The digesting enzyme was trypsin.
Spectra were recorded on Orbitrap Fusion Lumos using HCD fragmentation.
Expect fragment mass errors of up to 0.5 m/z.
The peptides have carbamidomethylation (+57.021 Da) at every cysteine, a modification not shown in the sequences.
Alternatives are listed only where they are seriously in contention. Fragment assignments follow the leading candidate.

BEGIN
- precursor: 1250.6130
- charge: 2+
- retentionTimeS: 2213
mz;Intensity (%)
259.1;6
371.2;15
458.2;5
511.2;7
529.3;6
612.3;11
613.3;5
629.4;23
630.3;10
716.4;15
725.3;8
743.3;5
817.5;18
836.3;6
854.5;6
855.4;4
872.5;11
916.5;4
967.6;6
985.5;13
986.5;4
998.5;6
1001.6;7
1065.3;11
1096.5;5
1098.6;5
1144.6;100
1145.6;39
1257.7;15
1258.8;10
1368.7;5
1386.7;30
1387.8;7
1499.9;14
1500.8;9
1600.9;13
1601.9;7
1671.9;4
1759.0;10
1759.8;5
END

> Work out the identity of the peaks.
y6 (629.4) | y7 (716.4) | y8 (817.5) | y9 (916.5) | y11 (1144.6) | y12 (1257.7) | y13 (1386.7) | y14 (1499.9) | y15 (1600.9) | y16 (1671.9) | y17 (1759.0) | y21²⁺ (1065.3) | b2 (259.1) | b10 (1001.6) | y6-NH3 (612.3) | y13-H2O (1368.7) | b7-NH3 (725.3) | b11-H2O (1096.5) | a9 (872.5) | y6 isotope (630.3) | y11 isotope (1145.6) | y12 isotope (1258.8) | y13 isotope (1387.8) | y14 isotope (1500.8) | y15 isotope (1601.9) | y17 isotope (1759.8)

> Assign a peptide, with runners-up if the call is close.
EEIPSGESATIEIPMVTSPNAEAK
ID confidence: 0.99
Other possibilities: none